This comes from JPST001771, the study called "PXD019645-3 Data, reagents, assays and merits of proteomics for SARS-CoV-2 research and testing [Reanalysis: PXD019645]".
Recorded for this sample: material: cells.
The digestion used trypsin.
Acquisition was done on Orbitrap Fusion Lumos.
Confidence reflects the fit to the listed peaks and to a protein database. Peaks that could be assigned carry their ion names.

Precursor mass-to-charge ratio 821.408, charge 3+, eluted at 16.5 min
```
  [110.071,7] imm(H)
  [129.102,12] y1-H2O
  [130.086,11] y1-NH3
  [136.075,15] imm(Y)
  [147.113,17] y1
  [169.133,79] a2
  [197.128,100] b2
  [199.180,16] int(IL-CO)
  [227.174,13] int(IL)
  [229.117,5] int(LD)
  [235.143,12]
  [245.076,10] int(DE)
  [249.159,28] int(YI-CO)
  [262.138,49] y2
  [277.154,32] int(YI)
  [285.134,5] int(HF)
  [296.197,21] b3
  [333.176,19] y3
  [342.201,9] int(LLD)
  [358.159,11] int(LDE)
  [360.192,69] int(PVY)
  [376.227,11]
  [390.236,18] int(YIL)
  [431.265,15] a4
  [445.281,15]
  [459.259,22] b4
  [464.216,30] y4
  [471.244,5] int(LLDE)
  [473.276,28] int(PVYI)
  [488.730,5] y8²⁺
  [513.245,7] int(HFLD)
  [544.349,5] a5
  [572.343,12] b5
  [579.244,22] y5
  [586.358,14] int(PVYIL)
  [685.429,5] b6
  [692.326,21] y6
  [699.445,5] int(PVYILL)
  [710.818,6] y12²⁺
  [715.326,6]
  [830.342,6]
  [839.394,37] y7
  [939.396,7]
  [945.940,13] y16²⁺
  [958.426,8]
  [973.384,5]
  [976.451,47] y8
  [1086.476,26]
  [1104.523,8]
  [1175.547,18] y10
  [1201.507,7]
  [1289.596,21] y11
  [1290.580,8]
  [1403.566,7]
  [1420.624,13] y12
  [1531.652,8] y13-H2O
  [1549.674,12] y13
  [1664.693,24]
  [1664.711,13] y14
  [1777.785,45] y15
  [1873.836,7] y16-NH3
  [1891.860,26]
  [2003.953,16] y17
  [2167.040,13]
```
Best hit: VPVYILLDEMNAQHFLDMADK
Reliability: 99%
Other candidates: none
Modifications: none | Intensity explained: 84% | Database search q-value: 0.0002 | Measured neutral mass: 2461.202 Da